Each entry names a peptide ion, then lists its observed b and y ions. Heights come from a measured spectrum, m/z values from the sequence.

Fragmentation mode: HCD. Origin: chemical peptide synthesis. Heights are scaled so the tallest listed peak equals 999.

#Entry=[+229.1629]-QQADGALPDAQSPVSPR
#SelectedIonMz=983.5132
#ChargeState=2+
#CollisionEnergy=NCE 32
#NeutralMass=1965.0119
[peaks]
175.119:70 (y1)|272.172:150 (y2)|358.229:470 (b1)|359.204:50 (y3)|486.287:330 (b2)
555.325:190 (y5)|557.324:140 (b3)|642.357:100 (y6)|672.351:500 (b4)|729.373:200 (b5)
770.416:50 (y7)|800.410:519 (b6)|841.453:999 (y8)|913.494:470 (b7)|956.480:30 (y9)
1053.532:340 (y10)|1125.574:170 (b9)|1166.616:90 (y11)|1196.611:40 (b10)|1237.654:40 (y12)
1294.675:500 (y13)|1324.669:40 (b11)|1409.702:80 (y14)|1411.702:50 (b12)|1480.739:90 (y15)
1608.798:80 (y16)|1791.907:30 (b16)

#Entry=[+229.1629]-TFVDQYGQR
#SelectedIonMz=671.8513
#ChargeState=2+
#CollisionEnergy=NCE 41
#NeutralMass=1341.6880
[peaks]
175.119:809 (y1)|303.178:70 (y2)|331.218:569 (b1)|360.199:160 (y3)|478.286:669 (b2)
523.262:160 (y4)|577.355:390 (b3)|651.321:919 (y5)|692.382:999 (b4)|766.348:110 (y6)
820.440:310 (b5)|865.416:80 (y7)|983.504:40 (b6)|1012.485:100 (y8)|1040.525:30 (b7)

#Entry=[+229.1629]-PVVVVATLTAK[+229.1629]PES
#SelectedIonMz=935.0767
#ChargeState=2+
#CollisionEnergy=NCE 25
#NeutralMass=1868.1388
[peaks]
332.145:90 (y3)|426.291:50 (b2)|525.360:90 (b3)|624.428:100 (b4)|689.403:90 (y4)
723.497:100 (b5)|760.440:60 (y5)|769.508:999 (b11(2+))|794.534:70 (b6)|861.488:100 (y6)
895.581:40 (b7)|974.572:30 (y7)|1008.665:30 (b8)|1075.620:40 (y8)|1109.713:30 (b9)
1146.657:70 (y9)|1245.725:50 (y10)|1344.794:30 (y11)|1443.862:20 (y12)|1538.008:30 (b11)

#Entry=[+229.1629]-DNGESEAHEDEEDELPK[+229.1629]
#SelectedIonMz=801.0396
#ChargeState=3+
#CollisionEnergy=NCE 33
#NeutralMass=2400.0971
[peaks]
237.168:10 (y2(2+))|345.197:40 (b1)|376.276:120 (y1)|473.328:999 (y2)|535.241:250 (b8(2+))
586.413:160 (y3)|599.762:290 (b9(2+))|645.304:70 (b4)|657.276:410 (b10(2+))|715.455:130 (y4)
721.797:260 (b11(2+))|732.336:30 (b5)|735.352:80 (y10(2+))|770.870:40 (y11(2+))|786.318:200 (b12(2+))
830.482:150 (y5)|843.832:400 (b13(2+))|861.379:200 (b6)|908.353:440 (b14(2+))|932.416:340 (b7)
959.525:90 (y6)|964.895:160 (b15(2+))|1069.475:40 (b8)|1088.567:70 (y7)|1198.517:10 (b9)
1203.594:80 (y8)|1332.637:70 (y9)

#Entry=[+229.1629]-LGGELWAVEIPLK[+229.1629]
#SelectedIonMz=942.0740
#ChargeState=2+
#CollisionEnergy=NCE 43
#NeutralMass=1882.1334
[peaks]
343.254:320 (b1)|376.276:789 (y1)|400.276:140 (b2)|457.297:180 (b3)|489.360:120 (y2)
586.340:789 (b4)|586.413:999 (y3)|699.424:709 (b5)|828.539:80 (y5)|885.503:500 (b6)
927.608:50 (y6)|956.540:609 (b7)|998.645:50 (y7)|1055.609:250 (b8)|1184.651:350 (b9)
1297.735:70 (b10)